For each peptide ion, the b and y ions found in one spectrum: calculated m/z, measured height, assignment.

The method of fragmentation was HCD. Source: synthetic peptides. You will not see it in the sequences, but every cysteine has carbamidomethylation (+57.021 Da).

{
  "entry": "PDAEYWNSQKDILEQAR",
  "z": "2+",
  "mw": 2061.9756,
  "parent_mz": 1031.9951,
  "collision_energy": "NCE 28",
  "mzs": [175.119, 213.087, 246.156, 284.124, 374.215, 413.167, 503.257, 576.230, 616.341, 651.344, 729.425, 744.384, 762.309, 825.915, 844.452, 876.352, 890.437, 925.955, 963.384, 972.547, 983.469, 1091.443, 1100.606, 1187.638, 1219.538, 1301.681, 1334.565, 1447.649, 1487.760, 1560.733, 1650.823],
  "intensities": [130, 20, 60, 100, 200, 280, 170, 280, 230, 20, 270, 140, 170, 440, 270, 100, 160, 1000, 60, 250, 120, 30, 150, 320, 80, 440, 130, 70, 240, 60, 60],
  "ion": ["y1", "b2", "y2", "b3", "y3", "b4", "y4", "b5", "y5", "y11^2", "y6", "y12^2", "b6", "y13^2", "y7", "b7", "y14^2", "y15^2", "b8", "y8", "y16^2", "b9", "y9", "y10", "b10", "y11", "b11", "b12", "y12", "b13", "y13"]
}

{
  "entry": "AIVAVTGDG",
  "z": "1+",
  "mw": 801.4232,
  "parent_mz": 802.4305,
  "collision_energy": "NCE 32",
  "mzs": [185.128, 191.066, 248.088, 284.197, 349.135, 355.234, 448.204, 454.302, 519.241, 555.350],
  "intensities": [310, 60, 40, 880, 200, 1000, 70, 130, 30, 50],
  "ion": ["b2", "y2", "y3", "b3", "y4", "b4", "y5", "b5", "y6", "b6"]
}

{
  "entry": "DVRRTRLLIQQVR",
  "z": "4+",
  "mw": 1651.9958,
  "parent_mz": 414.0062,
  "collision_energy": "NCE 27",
  "mzs": [175.119, 402.246, 417.926, 530.305],
  "intensities": [500, 1000, 1000, 500],
  "ion": ["y1", "y3", "b10^3", "y4"]
}

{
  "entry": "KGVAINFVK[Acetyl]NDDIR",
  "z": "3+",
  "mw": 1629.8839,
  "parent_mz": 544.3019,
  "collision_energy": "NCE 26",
  "mzs": [175.119, 285.192, 288.203, 292.182, 356.229, 365.716, 401.706, 403.230, 451.241, 469.313, 500.303, 518.257, 524.775, 583.356, 632.300, 730.425, 802.405, 829.493, 901.474, 999.599, 1048.542],
  "intensities": [40, 10, 230, 30, 40, 70, 170, 60, 80, 100, 30, 110, 50, 420, 600, 680, 1000, 260, 140, 40, 30],
  "ion": ["y1", "b3", "y2", "b6^2", "b4", "b7^2", "y6^2", "y3", "y7^2", "b5", "b9^2", "y4", "y8^2", "b6", "y5", "b7", "y6", "b8", "y7", "b9", "y8"]
}

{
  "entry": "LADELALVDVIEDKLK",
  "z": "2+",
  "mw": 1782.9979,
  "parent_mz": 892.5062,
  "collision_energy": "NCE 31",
  "mzs": [147.113, 185.128, 260.197, 300.155, 388.292, 429.198, 503.319, 542.282, 613.319, 632.361, 726.403, 742.932, 745.445, 844.514, 940.499, 959.541, 1058.609, 1171.693, 1242.730, 1355.814, 1484.857],
  "intensities": [468, 279, 316, 1000, 468, 975, 203, 405, 570, 279, 279, 114, 291, 620, 76, 620, 785, 671, 734, 316, 228],
  "ion": ["y1", "b2", "y2", "b3", "y3", "b4", "y4", "b5", "b6", "y5", "b7", "y13^2", "y6", "y7", "b9", "y8", "y9", "y10", "y11", "y12", "y13"]
}

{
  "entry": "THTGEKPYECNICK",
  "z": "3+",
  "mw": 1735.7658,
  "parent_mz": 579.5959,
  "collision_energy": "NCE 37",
  "mzs": [147.113, 239.114, 307.143, 340.162, 397.183, 420.228, 457.722, 522.243, 526.226, 534.270, 542.234, 602.259, 606.281, 654.321, 659.280, 694.301, 699.313, 749.837, 823.344, 986.407, 1083.460, 1211.555, 1317.553],
  "intensities": [160, 1000, 470, 100, 20, 60, 20, 10, 80, 70, 90, 30, 60, 30, 20, 150, 30, 80, 170, 150, 420, 10, 20],
  "ion": ["y1", "b2", "y2", "b3", "b4", "y3", "b8^2", "b9^2", "b5", "y4", "y8^2", "b10^2", "y9^2", "b6", "b11^2", "y5", "y11^2", "y12^2", "y6", "y7", "y8", "y9", "b11"]
}

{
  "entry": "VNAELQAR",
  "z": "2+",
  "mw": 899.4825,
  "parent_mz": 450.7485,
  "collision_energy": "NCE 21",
  "mzs": [175.119, 214.119, 246.156, 285.156, 344.193, 374.215, 401.214, 414.198, 487.299, 527.282, 616.341, 687.378, 801.421],
  "intensities": [30, 590, 80, 160, 40, 220, 150, 60, 530, 20, 350, 1000, 300],
  "ion": ["y1", "b2", "y2", "b3", "y6^2", "y3", "y7^2", "b4", "y4", "b5", "y5", "y6", "y7"]
}

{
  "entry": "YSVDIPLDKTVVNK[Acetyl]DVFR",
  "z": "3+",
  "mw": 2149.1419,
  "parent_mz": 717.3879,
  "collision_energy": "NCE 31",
  "mzs": [175.119, 251.103, 322.187, 421.256, 460.253, 465.198, 536.283, 624.359, 681.872, 706.388, 738.414, 786.941, 820.431, 843.483, 900.996, 919.500, 950.531, 994.047, 1018.568, 1119.616, 1247.711, 1362.738, 1572.874],
  "intensities": [50, 160, 20, 70, 10, 210, 60, 70, 100, 50, 20, 1000, 190, 140, 140, 280, 120, 100, 200, 260, 50, 100, 60],
  "ion": ["y1", "b2", "y2", "y3", "y7^2", "b4", "y4", "y10^2", "y11^2", "y5", "y12^2", "y13^2", "y6", "y14^2", "y15^2", "y7", "y16^2", "y17^2", "y8", "y9", "y10", "y11", "y13"]
}

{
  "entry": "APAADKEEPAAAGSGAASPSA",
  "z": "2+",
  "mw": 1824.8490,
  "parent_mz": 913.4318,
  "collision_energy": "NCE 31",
  "mzs": [169.097, 177.087, 240.134, 274.140, 311.171, 361.172, 432.209, 561.775, 662.312, 697.831, 776.866, 812.378, 980.468, 1014.485, 1051.505, 1122.543, 1394.655, 1465.692, 1552.724],
  "intensities": [160, 80, 130, 1000, 60, 310, 90, 50, 150, 130, 90, 250, 190, 80, 290, 170, 110, 70, 180],
  "ion": ["b2", "y2", "b3", "y3", "b4", "y4", "y5", "b12^2", "b15^2", "b16^2", "b18^2", "b8", "b10", "y13", "b11", "b12", "b16", "b17", "b18"]
}